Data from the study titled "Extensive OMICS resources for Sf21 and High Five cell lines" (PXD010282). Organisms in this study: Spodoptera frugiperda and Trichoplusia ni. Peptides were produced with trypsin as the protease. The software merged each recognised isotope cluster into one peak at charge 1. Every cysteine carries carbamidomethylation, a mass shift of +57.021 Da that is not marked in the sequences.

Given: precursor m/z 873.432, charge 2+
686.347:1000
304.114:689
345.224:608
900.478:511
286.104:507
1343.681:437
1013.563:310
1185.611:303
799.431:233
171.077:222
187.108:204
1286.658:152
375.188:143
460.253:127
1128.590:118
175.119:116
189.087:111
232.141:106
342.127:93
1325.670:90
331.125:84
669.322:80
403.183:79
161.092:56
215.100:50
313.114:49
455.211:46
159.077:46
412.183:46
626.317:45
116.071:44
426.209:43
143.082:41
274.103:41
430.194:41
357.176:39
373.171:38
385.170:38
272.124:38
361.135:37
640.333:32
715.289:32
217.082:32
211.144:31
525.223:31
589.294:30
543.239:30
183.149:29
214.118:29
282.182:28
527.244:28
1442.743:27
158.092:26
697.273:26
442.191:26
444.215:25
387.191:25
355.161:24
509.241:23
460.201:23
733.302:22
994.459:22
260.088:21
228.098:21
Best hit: STDVGTGDITLPEDLGR
Probability correct: 0.99
PTMs: none; Formula: C72H120N20O30; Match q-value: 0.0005; Precursor neutral mass: 1744.849 Da
Ions assigned: 175.119 y1 +R, 232.141 y2 +G, 345.224 y3 +L, 460.253 y4 +D, 589.294 y5 +E, 686.347 y6 +P, 799.431 y7 +L, 900.478 y8 +T, 1013.563 y9 +I, 1128.590 y10 +D, 1185.611 y11 +G, 1286.658 y12 +T, 1343.681 y13 +G, 1442.743 y14 +V, 189.087 b2 +ST, 304.114 b3 +D, 403.183 b4 +V, 460.201 b5 +G, 733.302 b8 +TGD, 158.092 y1-NH3, 669.322 y6-NH3, 1325.670 y13-H2O, 171.077 b2-H2O, 286.104 b3-H2O, 385.170 b4-H2O, 442.191 b5-H2O, 543.239 b6-H2O, 715.289 b8-H2O, 161.092 a2, 375.188 a4, 159.077 internal GT, 183.149 internal LP-CO, 211.144 internal LP, 217.082 internal TD, 272.124 internal DVG, 274.103 internal TGD, 331.125 internal GTGD, 342.127 internal PED, 373.171 internal TDVG, 387.191 internal TGDI, 455.211 internal LPED